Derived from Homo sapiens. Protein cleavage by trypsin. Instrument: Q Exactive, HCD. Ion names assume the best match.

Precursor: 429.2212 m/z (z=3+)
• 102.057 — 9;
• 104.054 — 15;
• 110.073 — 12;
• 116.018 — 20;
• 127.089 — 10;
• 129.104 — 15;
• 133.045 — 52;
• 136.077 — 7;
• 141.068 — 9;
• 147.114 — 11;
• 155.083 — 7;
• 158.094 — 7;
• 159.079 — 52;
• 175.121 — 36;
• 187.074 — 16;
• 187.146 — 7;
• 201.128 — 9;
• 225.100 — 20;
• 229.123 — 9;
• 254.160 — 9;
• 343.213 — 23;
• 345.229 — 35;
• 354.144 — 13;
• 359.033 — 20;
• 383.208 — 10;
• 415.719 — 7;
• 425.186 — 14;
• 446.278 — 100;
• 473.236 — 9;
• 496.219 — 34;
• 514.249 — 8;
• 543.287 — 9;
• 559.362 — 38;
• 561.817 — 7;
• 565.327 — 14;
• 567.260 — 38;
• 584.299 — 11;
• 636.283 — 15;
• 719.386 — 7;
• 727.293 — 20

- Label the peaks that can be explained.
  102.057 -> imm. E; 110.073 -> imm. H; 133.045 -> imm. C(cam); 141.068 -> int(TG-H2O); 158.094 -> y1-NH3; 159.079 -> int(TG); 175.121 -> y1; 225.100 -> b2; 345.229 -> y3; 354.144 -> b3; 425.186 -> b4; 446.278 -> y4; 496.219 -> b5; 559.362 -> y5; 567.260 -> b6; 719.386 -> y6; 727.293 -> b7

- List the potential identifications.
  SHEAAAC(cam)ITGLR
Confidence in the match: confident

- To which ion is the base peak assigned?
  The peak at m/z 446.278 belongs to y4, i.e. the last 4 residues (TGLR), charge 1+.

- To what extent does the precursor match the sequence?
  The calculated m/z comes out at 429.2154, for an error of +13.4 ppm.

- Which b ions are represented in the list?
  b2, b3, b4, b5, b6 and b7.

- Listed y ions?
  y1, y3, y4, y5 and y6.